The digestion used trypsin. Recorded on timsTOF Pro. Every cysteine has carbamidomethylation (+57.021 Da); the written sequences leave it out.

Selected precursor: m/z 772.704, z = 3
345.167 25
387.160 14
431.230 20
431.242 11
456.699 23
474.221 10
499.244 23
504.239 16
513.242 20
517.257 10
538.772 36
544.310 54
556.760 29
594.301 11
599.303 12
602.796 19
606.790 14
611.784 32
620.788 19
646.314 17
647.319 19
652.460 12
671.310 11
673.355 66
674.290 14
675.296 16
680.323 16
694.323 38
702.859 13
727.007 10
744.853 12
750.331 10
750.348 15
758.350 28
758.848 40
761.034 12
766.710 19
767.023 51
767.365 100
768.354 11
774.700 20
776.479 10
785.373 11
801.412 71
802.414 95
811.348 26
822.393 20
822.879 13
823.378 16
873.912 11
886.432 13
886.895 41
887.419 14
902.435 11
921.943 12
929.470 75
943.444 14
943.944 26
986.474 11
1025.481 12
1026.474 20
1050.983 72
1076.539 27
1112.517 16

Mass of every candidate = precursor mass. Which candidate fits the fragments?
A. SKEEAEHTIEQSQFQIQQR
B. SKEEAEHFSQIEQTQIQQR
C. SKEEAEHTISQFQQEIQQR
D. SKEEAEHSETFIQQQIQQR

C: SKEEAEHTISQFQQEIQQR. b and y ions that find a matching peak: 17 for A, 12 for B, 28 for C and 13 for D.

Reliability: 0.99
Peak labels: 929.470 is y7, 1050.983 is y17++, 801.412 is y6, 673.355 is y5, 544.310 is y4, 767.023 is prec-NH3+++, 886.895 is b15++, 758.848 is b13++ iso1, 694.323 is b12++, 538.772 is y8++, 611.784 is b11-H2O++, 556.760 is b10++, 758.350 is b13++, 1076.539 is y8, 811.348 is b7, 943.944 is b16++ iso1, 345.167 is b3, 499.244 is int. QQEI, 456.699 is b8++, 431.230 is y3, 822.393 is b14++, 513.242 is b9++, 766.710 is prec-H2O+++, 602.796 is y9++, 620.788 is b11++, 646.314 is y10++, 504.239 is b9-H2O++, 1112.517 is b10, 674.290 is b6, 943.444 is b16++, 702.859 is y11++, 886.432 is y14++, 921.943 is y15++, 1025.481 is b9, 986.474 is y16++, 474.221 is b4